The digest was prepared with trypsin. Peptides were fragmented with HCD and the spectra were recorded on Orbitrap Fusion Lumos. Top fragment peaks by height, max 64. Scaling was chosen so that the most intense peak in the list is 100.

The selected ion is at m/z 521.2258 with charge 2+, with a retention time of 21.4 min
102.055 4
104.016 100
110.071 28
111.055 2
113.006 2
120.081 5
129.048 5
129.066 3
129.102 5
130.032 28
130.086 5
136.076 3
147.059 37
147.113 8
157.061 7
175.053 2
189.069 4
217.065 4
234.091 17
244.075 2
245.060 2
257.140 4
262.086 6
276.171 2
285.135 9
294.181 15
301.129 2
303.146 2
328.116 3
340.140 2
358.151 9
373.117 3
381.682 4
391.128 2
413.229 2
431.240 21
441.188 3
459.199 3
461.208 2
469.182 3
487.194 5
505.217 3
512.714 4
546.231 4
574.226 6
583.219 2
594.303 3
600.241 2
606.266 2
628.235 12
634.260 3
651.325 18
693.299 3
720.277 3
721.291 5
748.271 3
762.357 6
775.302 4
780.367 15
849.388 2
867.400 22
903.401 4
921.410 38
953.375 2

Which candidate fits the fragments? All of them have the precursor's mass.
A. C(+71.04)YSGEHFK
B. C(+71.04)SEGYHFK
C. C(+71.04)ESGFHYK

B fits best. Count the b and y ions that match: 5 for A, 10 for B and 5 for C.

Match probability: 90%
Matched peaks: y(1) 147.113, y(2) 294.181, y(3) 431.240, y(4) 594.303, y(5) 651.325, y(6) 780.367, y(7) 867.400, b(2) 262.086, b(3) 391.128, b(6) 748.271, y(1)-H2O 129.102, y(1)-NH3 130.086, y(2)-H2O 276.171, y(3)-H2O 413.229, y(6)-H2O 762.357, y(6)-H2O^2+ 381.682, y(7)-H2O 849.388, b(2)-H2O 244.075, b(3)-H2O 373.117, a(1) 147.059, a(2) 234.091, a(6) 720.277, precursor-NH3^2+ 512.714, int HF-CO 257.140, int HF 285.135, int YH 301.129, int GYH 358.151, int EGYH 487.194, int GYHF 505.217, Imm-E 102.055, Imm-H 110.071, Imm-F 120.081, Imm-Y 136.076